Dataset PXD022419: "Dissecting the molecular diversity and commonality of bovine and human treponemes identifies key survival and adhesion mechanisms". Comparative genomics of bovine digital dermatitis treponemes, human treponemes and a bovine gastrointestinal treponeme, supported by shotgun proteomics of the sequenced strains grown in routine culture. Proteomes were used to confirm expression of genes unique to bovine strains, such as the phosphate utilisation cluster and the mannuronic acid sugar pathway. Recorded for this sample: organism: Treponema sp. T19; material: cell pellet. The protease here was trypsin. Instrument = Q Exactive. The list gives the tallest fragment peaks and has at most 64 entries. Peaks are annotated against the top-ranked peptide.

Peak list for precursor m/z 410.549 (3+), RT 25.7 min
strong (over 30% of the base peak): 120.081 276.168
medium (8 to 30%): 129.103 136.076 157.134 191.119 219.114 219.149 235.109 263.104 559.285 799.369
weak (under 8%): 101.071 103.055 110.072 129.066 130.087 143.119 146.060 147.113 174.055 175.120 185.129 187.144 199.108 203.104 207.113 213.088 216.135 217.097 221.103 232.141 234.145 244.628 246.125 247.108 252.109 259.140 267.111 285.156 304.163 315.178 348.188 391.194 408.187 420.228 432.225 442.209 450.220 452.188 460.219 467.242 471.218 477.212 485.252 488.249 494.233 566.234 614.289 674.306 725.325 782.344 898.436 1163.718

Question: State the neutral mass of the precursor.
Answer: M = (m/z − 1.00728) × 3 = 1228.625 Da.

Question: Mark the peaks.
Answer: 101.071 [imm. Q] | 110.072 [imm. H] | 120.081 [imm. F] | 129.103 [y1-H2O] | 130.087 [y1-NH3] | 147.113 [y1] | 157.134 [a2] | 185.129 [b2] | 191.119 [internal-AF-CO] | 216.135 [y2-H2O] | 219.114 [internal-AF] | 234.145 [y2] | 252.109 [internal-HN] | 267.111 [internal-EH] | 285.156 [internal-VGQ] | 304.163 [internal-FVG] | 348.188 [y3] | 432.225 [internal-FVGQ] | 452.188 [internal-GQEH] | 485.252 [y4] | 614.289 [y5] | 725.325 [y6-NH3] | 782.344 [y7-NH3] | 799.369 [y7] | 898.436 [y8]

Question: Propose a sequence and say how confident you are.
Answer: IAFVGQEHNSK, near certain
Probable co-eluting peptide: FDAPDTR (2+, m/z 411.19): 175.120 [y1] | 263.104 [b2] | 276.168 [y2] | 391.194 [y3] | 488.249 [y4] | 559.285 [y5] | 674.306 [y6]